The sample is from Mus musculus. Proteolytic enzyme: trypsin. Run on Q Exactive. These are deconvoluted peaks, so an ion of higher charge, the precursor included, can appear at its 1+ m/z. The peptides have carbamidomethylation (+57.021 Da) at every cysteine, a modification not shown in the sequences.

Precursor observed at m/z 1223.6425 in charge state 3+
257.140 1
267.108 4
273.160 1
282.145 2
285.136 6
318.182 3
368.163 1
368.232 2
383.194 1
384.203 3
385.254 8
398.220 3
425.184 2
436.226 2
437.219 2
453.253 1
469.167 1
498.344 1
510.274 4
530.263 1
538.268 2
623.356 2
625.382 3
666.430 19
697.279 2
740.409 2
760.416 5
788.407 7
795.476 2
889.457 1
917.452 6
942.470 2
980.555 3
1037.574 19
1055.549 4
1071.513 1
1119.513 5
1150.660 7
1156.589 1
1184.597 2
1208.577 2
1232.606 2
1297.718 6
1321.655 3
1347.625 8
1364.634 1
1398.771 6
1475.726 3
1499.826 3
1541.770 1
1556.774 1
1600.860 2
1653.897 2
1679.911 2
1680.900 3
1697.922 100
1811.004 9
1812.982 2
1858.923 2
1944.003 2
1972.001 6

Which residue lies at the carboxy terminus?
R, arginine.

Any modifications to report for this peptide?
None.

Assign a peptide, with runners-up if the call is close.
LGFYGLHESDLDKVFHLPTTTFIGGQEPALPLR (very strong)

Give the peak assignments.
257.140 internal-FH-CO, 267.108 internal-HE, 285.136 internal-FH, 318.182 b3, 368.163 internal-GFY, 368.232 y3-NH3, 384.203 internal-VFH, 385.254 y3, 398.220 internal-FHL, 425.184 internal-GFYG, 469.167 internal-HESD, 498.344 y4, 510.274 a5, 538.268 b5, 666.430 y6, 760.416 a7, 788.407 b7, 795.476 y7, 889.457 a8, 917.452 b8, 980.555 y9, 1037.574 y10, 1119.513 b10, 1150.660 y11, 1232.606 b11, 1297.718 y12, 1347.625 b12, 1398.771 y13, 1475.726 b13, 1499.826 y14, 1541.770 b28-H2O 2+, 1556.774 b14-H2O, 1600.860 y15, 1679.911 y16-H2O, 1680.900 y16-NH3, 1697.922 y16, 1811.004 y17, 1858.923 b16, 1944.003 a17, 1972.001 b17

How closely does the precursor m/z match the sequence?
That is an error of +0.5 ppm, since the calculated m/z is 1223.6419.

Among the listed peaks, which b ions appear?
b3, b5, b7, b8, b10, b11, b12, b13, b16 and b17.

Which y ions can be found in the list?
y3, y4, y6, y7, y9, y10, y11, y12, y13, y14, y15, y16 and y17.